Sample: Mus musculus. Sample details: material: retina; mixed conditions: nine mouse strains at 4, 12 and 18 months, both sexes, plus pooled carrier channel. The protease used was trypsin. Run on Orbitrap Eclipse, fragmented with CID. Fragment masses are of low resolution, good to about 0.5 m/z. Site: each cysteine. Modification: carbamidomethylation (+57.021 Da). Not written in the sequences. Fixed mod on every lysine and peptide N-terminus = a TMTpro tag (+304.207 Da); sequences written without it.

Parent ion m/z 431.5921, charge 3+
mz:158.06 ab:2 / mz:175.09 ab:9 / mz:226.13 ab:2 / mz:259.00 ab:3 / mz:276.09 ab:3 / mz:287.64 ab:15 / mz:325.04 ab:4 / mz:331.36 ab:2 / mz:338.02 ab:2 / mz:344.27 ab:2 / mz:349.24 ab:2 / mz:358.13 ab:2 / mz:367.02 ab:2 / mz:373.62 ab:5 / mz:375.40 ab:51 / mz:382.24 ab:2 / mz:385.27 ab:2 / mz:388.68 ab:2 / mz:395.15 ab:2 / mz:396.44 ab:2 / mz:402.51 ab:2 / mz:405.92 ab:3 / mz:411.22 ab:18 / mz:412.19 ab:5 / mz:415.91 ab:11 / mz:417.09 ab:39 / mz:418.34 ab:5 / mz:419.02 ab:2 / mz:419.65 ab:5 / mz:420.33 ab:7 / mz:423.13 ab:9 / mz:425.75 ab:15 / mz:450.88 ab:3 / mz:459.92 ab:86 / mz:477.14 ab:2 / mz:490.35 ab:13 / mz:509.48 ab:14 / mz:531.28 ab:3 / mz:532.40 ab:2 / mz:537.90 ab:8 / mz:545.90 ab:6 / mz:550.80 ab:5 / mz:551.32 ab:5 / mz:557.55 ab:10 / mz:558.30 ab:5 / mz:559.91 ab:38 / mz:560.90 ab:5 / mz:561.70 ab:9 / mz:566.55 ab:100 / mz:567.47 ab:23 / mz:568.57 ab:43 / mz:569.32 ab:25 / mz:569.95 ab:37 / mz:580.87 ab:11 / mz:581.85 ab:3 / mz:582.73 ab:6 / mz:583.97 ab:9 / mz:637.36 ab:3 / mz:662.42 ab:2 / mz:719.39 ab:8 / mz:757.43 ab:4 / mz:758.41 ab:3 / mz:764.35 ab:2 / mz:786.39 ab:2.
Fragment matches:
175.09 y1
276.09 y2
375.40 y3
490.35 y4
662.42 y6
719.39 y7
287.64 b2²⁺
367.02 b4²⁺
402.51 b5²⁺
459.92 b6²⁺
509.48 b7²⁺
559.91 b8²⁺
557.55 b2-NH3
425.75 parent-H2O³⁺
Candidate sequences:
  LRGTADVTR (very strong)
Precursor error: +0.9 ppm
Intensity explained: 37%
Bond coverage: 7 of 8
Organism: Mus musculus
Measured neutral mass: 1291.754 Da